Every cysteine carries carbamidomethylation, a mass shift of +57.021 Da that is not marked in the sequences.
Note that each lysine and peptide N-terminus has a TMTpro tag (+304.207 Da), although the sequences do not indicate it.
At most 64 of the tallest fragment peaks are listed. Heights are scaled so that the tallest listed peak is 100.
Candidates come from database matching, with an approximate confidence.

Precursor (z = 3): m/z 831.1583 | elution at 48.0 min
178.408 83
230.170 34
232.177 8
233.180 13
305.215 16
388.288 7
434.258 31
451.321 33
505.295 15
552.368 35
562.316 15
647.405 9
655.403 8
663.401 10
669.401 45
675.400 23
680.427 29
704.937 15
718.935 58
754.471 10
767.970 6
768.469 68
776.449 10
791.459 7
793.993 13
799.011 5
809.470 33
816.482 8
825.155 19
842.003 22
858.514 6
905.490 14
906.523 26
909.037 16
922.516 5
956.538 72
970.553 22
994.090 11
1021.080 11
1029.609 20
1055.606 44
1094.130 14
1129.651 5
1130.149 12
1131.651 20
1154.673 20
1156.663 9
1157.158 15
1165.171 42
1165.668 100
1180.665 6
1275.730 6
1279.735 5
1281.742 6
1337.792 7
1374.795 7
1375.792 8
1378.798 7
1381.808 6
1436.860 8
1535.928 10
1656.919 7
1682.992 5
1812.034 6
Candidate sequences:
* EAGITEKVVFEQTK, probability 99%
Backbone bonds with an ion: 13 of 13 | Protein's organism: Homo sapiens | Neutral mass: 2490.453 Da | Stretches of unproven order: none
Peaks accounted for:
451.321 → y1
552.368 → y2
680.427 → y3
809.470 → y4
956.538 → y5
1055.606 → y6
1154.673 → y7
793.993 → y8^2
858.514 → y9^2
909.037 → y10^2
994.090 → y12^2
1029.609 → y13^2
434.258 → b1
505.295 → b2
562.316 → b3
675.400 → b4
776.449 → b5
905.490 → b6
1337.792 → b7
669.401 → b7^2
1436.860 → b8
718.935 → b8^2
1535.928 → b9
768.469 → b9^2
1682.992 → b10
842.003 → b10^2
1812.034 → b11
906.523 → b11^2
970.553 → b12^2
1021.080 → b13^2
663.401 → y3-17
791.459 → y4-18
647.405 → a4
825.155 → parent-18^3
305.215 → cleaved tag

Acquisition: organism=Homo sapiens. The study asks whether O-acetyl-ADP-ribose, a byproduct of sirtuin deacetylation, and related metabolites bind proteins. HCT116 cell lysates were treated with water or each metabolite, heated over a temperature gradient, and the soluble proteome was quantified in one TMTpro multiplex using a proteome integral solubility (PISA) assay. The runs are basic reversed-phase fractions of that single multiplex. Recorded for this sample: strain: HCT116; material: cell lysate; extract: soluble fraction after 48-58 °C heat gradient; multiplexed treatments: water control, O-acetyl-ADP-ribose, ADP-ribose, nicotinamide, NAD, AMP (1 mM each). Protease: trypsin. Fragmentation: HCD; instrument: Orbitrap Fusion Lumos.